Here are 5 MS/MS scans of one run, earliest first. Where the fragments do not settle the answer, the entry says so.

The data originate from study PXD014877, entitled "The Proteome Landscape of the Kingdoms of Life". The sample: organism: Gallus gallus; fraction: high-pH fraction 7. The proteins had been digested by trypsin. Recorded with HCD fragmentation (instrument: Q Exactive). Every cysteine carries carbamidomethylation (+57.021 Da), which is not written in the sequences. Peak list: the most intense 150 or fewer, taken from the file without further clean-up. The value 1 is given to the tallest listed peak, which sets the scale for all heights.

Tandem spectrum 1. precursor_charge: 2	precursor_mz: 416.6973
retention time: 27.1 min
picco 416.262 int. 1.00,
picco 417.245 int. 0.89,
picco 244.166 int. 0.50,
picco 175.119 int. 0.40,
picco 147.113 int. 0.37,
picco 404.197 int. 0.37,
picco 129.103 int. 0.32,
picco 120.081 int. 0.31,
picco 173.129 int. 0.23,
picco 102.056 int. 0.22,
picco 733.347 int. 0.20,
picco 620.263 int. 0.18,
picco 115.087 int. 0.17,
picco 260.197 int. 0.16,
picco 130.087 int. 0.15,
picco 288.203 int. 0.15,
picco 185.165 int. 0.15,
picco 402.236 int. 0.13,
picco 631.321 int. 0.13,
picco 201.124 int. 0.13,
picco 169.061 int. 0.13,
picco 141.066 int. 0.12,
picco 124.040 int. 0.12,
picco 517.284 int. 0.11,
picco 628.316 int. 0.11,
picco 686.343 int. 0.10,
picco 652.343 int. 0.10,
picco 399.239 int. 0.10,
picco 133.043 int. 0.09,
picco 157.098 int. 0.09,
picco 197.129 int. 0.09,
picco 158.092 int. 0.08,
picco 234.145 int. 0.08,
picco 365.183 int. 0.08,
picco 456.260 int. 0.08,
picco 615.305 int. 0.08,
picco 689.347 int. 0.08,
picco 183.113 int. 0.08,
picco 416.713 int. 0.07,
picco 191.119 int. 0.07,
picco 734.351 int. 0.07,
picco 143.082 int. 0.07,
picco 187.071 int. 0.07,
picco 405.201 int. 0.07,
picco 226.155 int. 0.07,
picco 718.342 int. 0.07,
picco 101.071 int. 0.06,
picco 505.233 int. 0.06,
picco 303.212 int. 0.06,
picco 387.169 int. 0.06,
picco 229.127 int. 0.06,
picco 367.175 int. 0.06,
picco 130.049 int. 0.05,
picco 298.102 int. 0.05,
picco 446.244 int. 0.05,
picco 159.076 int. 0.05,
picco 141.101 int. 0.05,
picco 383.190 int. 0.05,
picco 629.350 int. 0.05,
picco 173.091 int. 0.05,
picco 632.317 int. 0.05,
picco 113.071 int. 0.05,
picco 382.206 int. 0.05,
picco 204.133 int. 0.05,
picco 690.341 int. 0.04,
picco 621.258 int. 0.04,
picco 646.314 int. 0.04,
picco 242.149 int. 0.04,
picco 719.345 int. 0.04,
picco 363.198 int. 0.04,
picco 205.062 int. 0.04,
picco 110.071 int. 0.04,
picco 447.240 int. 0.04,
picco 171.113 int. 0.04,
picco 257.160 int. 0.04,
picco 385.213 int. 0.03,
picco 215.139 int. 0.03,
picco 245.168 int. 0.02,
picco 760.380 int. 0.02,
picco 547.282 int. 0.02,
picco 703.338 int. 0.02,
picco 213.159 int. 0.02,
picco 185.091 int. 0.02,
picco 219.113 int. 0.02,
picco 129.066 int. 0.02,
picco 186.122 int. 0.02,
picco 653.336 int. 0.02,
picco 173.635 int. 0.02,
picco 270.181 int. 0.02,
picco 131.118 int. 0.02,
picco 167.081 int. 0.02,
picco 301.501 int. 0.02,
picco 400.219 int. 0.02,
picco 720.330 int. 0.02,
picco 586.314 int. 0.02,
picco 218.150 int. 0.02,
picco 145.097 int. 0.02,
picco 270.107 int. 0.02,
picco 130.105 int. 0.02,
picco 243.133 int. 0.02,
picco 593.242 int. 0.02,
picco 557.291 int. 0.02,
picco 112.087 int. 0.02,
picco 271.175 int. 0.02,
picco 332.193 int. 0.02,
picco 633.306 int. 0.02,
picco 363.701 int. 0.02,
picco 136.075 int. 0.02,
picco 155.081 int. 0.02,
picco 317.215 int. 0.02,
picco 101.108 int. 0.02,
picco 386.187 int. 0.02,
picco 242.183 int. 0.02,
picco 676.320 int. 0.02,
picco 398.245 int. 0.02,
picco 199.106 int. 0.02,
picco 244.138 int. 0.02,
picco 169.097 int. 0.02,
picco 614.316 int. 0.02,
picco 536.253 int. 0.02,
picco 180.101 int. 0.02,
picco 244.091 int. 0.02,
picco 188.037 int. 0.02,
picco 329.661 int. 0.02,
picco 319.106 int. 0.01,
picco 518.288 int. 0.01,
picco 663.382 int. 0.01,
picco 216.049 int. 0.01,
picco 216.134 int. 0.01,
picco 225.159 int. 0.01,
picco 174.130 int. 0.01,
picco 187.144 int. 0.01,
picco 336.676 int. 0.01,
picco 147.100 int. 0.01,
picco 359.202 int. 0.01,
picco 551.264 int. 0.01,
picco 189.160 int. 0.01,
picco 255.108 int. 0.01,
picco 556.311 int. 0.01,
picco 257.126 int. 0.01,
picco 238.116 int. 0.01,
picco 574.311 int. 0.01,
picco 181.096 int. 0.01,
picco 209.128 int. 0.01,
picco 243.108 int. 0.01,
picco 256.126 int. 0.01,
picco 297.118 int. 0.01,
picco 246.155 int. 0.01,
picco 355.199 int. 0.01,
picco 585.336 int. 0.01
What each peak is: 147.113 (y1 +K); 244.166 (y2 +P); 404.197 (y3 +C); 517.284 (y4 +I); 187.071 (b2 +EG); 129.103 (y1-H2O); 130.087 (y1-NH3); 226.155 (y2-H2O); 386.187 (y3-H2O); 387.169 (y3-NH3); 628.316 (y5-H2O); 169.061 (b2-H2O); 298.102 (b3-H2O); 102.056 (a1); 159.076 (a2); 101.108 (immonium K); 133.043 (immonium C(cam)); 130.105 (y1-H2O iso1); 245.168 (y2 iso1); 405.201 (y3 iso1); 518.288 (y4 iso1)
Assignment: EGEICPK (confidence 0.95)

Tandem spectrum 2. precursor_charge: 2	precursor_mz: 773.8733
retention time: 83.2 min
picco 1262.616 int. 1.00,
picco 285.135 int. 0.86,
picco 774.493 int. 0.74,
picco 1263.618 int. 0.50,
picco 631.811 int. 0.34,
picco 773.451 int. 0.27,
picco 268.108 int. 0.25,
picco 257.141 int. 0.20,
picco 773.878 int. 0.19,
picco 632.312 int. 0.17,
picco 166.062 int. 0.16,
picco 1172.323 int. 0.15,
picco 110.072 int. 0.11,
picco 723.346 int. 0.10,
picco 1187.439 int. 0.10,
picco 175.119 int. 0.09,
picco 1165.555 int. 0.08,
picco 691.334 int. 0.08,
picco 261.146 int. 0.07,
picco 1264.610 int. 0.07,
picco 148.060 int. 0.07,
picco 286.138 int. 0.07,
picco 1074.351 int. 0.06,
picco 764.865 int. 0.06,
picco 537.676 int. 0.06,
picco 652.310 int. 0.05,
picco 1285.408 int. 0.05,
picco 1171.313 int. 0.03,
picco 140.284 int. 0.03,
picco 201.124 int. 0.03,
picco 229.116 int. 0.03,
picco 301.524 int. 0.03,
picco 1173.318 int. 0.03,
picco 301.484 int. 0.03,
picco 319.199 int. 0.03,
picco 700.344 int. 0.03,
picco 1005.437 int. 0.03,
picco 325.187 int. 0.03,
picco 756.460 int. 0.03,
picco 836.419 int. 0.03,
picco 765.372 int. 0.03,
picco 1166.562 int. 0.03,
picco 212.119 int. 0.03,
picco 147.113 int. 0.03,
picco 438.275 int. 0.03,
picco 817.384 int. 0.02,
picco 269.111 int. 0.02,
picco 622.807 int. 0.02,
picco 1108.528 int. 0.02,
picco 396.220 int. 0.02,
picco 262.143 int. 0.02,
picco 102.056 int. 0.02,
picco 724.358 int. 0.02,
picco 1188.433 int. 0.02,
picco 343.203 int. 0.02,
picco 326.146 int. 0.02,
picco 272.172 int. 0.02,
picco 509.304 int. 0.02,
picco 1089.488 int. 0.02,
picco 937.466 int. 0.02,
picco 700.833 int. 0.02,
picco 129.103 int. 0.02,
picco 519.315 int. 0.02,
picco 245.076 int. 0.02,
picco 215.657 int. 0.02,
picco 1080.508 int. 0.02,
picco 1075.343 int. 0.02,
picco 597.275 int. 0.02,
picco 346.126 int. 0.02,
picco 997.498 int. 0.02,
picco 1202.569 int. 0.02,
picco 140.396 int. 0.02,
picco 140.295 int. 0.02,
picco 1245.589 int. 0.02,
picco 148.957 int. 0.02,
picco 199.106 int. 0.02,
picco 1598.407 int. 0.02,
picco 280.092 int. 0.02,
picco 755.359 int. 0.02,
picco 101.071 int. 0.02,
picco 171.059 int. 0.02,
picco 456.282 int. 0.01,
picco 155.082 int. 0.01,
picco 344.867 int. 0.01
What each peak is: 175.119 (y1 +R); 652.310 (y6); 723.346 (y7 +A); 836.419 (y8 +L); 937.466 (y9 +T); 1108.528 (y11 +GN); 1165.555 (y12 +G); 1262.616 (y13 +P); 631.811 (y13²⁺); 700.344 (y14²⁺ +H); 285.135 (b2 +FH); 1245.589 (y13-NH3); 622.807 (y13-H2O²⁺); 691.334 (y14-H2O²⁺); 257.141 (a2); 764.865 (p-H2O²⁺); 773.878 (p²⁺); 155.082 (int PG); 326.146 (int PGGN); 110.072 (immonium H); 286.138 (b2 iso1); 632.312 (y13²⁺ iso1); 765.372 (p-H2O²⁺ iso1); 1166.562 (y12 iso1); 1263.618 (y13 iso1)
Assignment: FHPGGNTLASAGFDR (confidence 0.99)

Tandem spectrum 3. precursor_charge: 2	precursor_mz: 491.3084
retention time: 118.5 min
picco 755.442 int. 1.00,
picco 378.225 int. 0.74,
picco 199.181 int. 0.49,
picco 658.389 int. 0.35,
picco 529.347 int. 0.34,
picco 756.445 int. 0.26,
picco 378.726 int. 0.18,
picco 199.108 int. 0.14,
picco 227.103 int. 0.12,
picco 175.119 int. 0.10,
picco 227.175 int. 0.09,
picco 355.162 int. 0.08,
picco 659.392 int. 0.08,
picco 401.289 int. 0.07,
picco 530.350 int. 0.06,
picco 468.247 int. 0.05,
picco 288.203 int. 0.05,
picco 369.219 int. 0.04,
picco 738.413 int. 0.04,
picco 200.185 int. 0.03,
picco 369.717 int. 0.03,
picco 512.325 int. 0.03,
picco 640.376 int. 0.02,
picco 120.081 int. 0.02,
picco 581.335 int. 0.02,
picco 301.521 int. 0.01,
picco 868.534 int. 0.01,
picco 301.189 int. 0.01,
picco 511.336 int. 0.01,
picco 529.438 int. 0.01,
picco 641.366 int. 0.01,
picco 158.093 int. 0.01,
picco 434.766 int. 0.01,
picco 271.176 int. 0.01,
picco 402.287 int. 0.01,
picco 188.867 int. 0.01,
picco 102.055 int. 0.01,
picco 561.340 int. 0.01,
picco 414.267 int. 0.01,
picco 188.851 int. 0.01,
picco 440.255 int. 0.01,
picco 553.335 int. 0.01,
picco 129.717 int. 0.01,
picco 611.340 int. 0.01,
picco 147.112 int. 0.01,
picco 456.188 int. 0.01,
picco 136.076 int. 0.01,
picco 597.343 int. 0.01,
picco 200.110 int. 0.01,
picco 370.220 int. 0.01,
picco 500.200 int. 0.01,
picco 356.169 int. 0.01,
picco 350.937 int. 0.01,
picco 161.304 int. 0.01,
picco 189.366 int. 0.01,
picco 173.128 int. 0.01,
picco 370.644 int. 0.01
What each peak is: 175.119 (y1 +R); 288.203 (y2 +I); 401.289 (y3 +L); 529.347 (y4 +Q); 658.389 (y5 +E); 755.442 (y6 +P); 378.225 (y6²⁺); 868.534 (y7 +L); 434.766 (y7²⁺); 227.175 (b2 +LL); 581.335 (b5 +PEQ); 158.093 (y1-NH3); 271.176 (y2-NH3); 511.336 (y4-H2O); 512.325 (y4-NH3); 640.376 (y5-H2O); 641.366 (y5-NH3); 738.413 (y6-NH3); 369.219 (y6-H2O²⁺); 199.181 (a2); 553.335 (a5); 199.108 (int PE-CO); 227.103 (int PE); 355.162 (int PEQ); 468.247 (int LPEQ); 102.055 (immonium E); 200.110 (int PE-CO iso1); 200.185 (a2 iso1); 356.169 (int PEQ iso1); 378.726 (y6²⁺ iso1); 530.350 (y4 iso1); 659.392 (y5 iso1); 756.445 (y6 iso1)
Assignment: LLPEQLIR (confidence 0.98)

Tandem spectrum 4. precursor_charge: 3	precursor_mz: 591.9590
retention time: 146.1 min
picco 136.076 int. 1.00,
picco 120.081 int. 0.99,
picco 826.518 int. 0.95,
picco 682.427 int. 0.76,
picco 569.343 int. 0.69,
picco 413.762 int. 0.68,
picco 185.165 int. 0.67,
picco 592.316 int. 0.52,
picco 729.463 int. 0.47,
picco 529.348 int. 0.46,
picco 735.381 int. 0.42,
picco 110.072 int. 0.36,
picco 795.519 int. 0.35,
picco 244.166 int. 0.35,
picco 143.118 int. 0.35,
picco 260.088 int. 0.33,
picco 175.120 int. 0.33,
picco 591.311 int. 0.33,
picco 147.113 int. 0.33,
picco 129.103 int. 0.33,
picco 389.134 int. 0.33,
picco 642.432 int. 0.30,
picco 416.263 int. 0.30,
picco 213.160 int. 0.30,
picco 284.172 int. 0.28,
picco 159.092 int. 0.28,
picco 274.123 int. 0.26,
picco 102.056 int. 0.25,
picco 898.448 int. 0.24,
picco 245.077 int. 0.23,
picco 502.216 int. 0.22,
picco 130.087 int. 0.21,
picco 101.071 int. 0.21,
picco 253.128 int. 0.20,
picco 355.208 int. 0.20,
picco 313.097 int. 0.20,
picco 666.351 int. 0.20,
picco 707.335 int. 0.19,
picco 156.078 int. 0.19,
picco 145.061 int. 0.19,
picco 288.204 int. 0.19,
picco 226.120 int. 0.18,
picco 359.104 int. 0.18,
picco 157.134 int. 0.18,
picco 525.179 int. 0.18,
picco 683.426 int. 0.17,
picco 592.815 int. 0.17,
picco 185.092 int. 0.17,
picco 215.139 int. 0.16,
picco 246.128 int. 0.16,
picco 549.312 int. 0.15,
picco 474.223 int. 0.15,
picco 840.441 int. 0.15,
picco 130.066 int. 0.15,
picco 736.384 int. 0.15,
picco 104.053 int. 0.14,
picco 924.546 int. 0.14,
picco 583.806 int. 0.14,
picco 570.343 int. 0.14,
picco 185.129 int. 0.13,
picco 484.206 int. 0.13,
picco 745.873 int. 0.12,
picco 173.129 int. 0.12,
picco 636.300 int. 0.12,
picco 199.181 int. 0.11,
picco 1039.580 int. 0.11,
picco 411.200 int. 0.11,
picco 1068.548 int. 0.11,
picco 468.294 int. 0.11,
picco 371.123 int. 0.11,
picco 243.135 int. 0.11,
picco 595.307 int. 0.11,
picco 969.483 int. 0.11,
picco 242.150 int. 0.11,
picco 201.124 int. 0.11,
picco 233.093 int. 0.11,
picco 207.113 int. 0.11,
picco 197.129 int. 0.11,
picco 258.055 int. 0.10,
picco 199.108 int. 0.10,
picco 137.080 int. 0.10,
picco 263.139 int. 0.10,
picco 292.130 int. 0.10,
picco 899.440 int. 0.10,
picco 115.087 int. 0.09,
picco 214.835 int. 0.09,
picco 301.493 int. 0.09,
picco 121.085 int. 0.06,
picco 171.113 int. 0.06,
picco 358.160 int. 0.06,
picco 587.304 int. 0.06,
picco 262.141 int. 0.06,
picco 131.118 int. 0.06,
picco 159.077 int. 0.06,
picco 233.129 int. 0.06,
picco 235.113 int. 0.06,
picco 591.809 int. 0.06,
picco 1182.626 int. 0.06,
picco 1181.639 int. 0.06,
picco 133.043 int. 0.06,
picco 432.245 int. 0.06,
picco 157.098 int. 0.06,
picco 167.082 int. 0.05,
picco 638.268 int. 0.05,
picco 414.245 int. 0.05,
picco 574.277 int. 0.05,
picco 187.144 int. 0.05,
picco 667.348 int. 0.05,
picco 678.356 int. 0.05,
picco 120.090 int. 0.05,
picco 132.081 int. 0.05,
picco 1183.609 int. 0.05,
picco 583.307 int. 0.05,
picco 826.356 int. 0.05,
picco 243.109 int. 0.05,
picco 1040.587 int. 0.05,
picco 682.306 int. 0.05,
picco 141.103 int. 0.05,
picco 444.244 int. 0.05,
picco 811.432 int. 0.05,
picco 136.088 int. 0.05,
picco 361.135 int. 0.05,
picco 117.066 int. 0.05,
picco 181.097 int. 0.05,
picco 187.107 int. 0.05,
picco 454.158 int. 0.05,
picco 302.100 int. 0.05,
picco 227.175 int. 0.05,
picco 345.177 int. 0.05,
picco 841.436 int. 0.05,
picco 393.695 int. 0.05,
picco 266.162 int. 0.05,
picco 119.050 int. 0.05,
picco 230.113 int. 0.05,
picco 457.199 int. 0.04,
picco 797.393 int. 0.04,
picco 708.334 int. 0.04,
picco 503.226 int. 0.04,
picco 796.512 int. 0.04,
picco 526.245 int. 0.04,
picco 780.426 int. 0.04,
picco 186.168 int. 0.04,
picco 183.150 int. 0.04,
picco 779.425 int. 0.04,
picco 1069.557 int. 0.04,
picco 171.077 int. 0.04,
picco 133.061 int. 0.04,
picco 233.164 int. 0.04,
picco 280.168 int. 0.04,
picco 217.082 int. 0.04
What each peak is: no ion series assigned
Assignment: unassigned

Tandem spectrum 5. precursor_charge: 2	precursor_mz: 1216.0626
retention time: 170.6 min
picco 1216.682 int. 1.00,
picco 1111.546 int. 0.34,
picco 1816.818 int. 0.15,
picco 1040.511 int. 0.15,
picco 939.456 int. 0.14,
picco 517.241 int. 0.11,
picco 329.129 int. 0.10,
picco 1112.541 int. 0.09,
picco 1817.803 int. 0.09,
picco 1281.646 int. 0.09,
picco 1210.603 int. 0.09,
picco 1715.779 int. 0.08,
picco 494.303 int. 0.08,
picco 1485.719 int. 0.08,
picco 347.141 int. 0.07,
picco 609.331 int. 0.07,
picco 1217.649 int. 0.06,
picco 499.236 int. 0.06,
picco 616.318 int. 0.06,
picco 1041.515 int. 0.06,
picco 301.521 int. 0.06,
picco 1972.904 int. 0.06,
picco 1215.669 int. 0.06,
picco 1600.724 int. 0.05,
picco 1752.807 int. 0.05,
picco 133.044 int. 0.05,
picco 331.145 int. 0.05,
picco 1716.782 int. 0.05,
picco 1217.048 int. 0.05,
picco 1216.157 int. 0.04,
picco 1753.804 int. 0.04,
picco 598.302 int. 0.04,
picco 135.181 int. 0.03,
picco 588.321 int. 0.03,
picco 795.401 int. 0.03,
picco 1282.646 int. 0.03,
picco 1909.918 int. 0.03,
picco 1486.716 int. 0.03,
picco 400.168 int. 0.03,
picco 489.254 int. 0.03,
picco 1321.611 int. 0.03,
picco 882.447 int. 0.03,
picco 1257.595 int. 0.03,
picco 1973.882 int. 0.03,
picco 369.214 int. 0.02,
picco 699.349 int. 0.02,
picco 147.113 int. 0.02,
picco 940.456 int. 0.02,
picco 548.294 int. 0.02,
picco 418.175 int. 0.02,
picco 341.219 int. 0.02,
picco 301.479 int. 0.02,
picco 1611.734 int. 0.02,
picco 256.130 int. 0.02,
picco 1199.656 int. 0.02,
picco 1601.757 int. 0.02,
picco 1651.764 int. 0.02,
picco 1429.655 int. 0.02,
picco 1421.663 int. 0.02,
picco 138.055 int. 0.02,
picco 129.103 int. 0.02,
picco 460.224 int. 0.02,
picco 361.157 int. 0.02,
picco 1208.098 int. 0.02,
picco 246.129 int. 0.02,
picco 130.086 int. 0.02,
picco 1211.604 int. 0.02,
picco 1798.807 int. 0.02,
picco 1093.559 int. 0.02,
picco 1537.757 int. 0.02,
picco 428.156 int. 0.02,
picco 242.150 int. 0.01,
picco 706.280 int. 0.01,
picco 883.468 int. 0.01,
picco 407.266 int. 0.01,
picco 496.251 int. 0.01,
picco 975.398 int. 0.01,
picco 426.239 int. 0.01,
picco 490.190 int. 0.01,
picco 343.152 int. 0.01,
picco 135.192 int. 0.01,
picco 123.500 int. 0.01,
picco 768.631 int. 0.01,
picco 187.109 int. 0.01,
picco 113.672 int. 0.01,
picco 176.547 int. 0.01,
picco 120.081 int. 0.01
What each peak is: no ion series assigned
Assignment: unidentified